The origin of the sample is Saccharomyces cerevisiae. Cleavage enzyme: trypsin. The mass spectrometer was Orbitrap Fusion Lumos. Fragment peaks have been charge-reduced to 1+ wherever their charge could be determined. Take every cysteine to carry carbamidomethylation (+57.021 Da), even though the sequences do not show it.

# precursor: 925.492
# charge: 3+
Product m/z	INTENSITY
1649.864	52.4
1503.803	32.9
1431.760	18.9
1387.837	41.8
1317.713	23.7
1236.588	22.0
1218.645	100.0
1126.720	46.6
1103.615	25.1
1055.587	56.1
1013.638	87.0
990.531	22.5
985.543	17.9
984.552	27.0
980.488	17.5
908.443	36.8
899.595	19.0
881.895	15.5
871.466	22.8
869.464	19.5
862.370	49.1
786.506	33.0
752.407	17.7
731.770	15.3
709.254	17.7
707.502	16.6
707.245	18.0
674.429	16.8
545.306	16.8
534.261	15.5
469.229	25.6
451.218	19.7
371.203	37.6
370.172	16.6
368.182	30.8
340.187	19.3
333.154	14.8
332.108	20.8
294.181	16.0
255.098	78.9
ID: [+27.9949]-EPLTTTDLILFANVYALNSSLVHSK
How sure: tentative
Peak labels: 371.203 y3 | 871.466 y8 | 984.552 y9 | 1055.587 y10 | 1218.645 y11 | 1317.713 y12 | 1431.760 y13 | 1649.864 y15 | 255.098 b2 | 368.182 b3 | 469.229 b4 | 451.218 b4-H2O | 340.187 a3 | 333.154 int FAN